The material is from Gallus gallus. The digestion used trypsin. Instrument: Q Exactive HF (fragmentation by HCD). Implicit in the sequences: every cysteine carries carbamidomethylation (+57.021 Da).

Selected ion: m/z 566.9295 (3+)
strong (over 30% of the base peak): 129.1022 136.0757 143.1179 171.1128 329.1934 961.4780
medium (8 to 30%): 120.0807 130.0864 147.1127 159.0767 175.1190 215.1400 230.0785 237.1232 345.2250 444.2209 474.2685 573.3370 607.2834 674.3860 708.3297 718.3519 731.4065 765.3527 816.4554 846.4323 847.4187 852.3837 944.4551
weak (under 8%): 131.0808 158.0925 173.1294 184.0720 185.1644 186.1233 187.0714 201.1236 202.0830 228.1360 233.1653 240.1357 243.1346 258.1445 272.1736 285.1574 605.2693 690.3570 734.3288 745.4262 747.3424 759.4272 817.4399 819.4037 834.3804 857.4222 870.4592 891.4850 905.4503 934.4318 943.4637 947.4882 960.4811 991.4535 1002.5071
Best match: IFRDGEESGTYDGPR (confident)
Mods: none
Molecular formula: C72H107N21O27
Calculated monoisotopic mass: 1697.7645 Da
Share of listed intensity explained: 33%
Backbone bonds with an ion: 9 of 14
Precursor neutral mass: 1697.767 Da
Order taken from the database: I1-E6
Ion assignments: 329.19 -> y3; 136.08 -> Imm-Y; 175.12 -> y1; 607.28 -> y5; 444.22 -> y4; 120.08 -> Imm-F; 718.35 -> b6; 765.35 -> y7; 852.38 -> y8; 708.33 -> y6; 991.45 -> b9; 690.36 -> a6; 158.09 -> y1-NH3; 834.38 -> y8-H2O; 233.17 -> a2; 934.43 -> b8; 272.17 -> y2; 747.34 -> y7-H2O
Probable co-eluting peptide: AVNDGTVEGIR, 2+, precursor 565.79. Ions: 171.11 -> b2; 285.16 -> b3; 345.23 -> y3; 474.27 -> y4; 573.34 -> y5; 674.39 -> y6; 731.41 -> y7; 846.43 -> y8; 960.48 -> y9